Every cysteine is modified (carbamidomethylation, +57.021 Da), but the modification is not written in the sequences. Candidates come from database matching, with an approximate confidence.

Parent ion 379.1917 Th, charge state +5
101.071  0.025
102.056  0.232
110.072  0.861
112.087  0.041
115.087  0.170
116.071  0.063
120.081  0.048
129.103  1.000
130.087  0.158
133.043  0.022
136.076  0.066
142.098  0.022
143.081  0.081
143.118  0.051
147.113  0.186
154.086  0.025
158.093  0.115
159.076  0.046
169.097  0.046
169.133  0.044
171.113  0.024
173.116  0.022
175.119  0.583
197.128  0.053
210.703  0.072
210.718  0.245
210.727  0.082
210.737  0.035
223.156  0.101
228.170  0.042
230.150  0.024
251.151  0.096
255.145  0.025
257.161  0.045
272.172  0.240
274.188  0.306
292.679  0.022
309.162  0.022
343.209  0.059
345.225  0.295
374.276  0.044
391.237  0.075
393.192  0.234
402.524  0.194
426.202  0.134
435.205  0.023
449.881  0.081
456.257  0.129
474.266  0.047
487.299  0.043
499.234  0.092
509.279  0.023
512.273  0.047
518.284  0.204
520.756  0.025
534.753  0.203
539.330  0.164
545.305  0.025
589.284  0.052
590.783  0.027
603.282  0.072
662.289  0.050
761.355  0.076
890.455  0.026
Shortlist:
1) HITHQHDQAHAAAEAVR: 99%
Elemental formula: C79H122N30O25
Monoisotopic mass: 1890.9197 Da
Bonds covered: 12 of 16
Ions assigned: 110.072 H immonium | 175.119 y1 | 274.188 y2 | 345.225 y3 | 102.056 E immonium | 534.753 b9(2+) | 402.524 b10(3+) | 115.087 internal AA-CO | 426.202 b11(3+) | 456.257 y4-H2O | 158.093 y1-NH3 | 223.156 a2 | 251.151 b2 | 499.234 b8(2+) | 449.881 b12(3+) | 143.081 internal AA | 603.282 b10(2+) | 143.118 internal AV-CO | 474.266 y4 | 512.273 y10(2+) | 257.161 y2-NH3 | 112.087 R-NH3 immonium | 101.071 Q immonium | 545.305 y5 | 171.113 internal AV | 435.205 b7(2+) | 173.116 y3(2+) | 309.162 b5(2+)

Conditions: The sample derives from Macrostomum lignano. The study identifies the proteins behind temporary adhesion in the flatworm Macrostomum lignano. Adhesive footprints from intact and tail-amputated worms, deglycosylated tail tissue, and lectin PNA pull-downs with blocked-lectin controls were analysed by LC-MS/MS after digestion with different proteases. Protease: trypsin. The measurements used Q Exactive as the mass spectrometer and HCD for fragmentation.